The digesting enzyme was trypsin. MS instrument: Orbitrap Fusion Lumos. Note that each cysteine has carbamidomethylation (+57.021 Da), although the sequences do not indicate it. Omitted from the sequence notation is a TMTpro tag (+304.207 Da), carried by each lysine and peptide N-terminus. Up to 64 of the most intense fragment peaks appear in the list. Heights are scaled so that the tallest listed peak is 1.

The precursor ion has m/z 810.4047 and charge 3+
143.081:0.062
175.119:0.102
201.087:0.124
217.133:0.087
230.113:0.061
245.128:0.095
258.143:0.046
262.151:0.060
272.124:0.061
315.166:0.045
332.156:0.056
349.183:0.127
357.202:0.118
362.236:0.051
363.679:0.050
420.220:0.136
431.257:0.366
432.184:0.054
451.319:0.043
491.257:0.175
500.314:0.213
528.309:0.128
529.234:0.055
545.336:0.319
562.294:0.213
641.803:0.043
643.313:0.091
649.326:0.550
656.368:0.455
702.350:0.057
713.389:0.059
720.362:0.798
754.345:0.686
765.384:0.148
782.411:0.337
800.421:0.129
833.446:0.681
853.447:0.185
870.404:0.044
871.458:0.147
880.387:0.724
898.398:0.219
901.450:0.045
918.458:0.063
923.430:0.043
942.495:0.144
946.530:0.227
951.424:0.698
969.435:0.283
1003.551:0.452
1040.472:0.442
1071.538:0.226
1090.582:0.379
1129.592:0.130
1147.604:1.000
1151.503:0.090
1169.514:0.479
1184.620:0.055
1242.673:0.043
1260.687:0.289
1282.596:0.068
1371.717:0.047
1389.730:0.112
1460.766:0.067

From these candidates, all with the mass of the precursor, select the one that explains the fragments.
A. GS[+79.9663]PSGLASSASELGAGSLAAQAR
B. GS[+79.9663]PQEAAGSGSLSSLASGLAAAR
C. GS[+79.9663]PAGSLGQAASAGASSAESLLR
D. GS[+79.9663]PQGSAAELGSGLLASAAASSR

Answer: D

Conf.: 99%
Peak assignments: 175.119 y1 +R; 262.151 y2 +S; 349.183 y3 +S; 420.220 y4 +A; 491.257 y5 +A; 562.294 y6 +A; 649.326 y7 +S; 720.362 y8 +A; 833.446 y9 +L; 946.530 y10 +L; 1003.551 y11 +G; 1090.582 y12 +S; 1147.604 y13 +G; 1260.687 y14 +L; 1389.730 y15 +E; 1460.766 y16 +A; 362.236 b1 +G; 529.234 b2 +S[+79.9663]; 754.345 b4 +PQ; 898.398 b6 +GS; 969.435 b7 +A; 1040.472 b8 +A; 1169.514 b9 +E; 1282.596 b10 +L; 332.156 y3-17; 702.350 y8-18; 1129.592 y13-18; 1242.673 y14-18; 1371.717 y15-18; 431.257 b2-98; 528.309 b3-98; 656.368 b4-98; 713.389 b5-98; 800.421 b6-98; 880.387 b6-18; 871.458 b7-98; 951.424 b7-18; 942.495 b8-98; 1071.538 b9-98; 1151.503 b9-18; 1184.620 b10-98; 870.404 a6; 143.081 int AA; 201.087 int AE; 230.113 int SAA; 258.143 int LGS; 272.124 int AAE; 315.166 int LGSG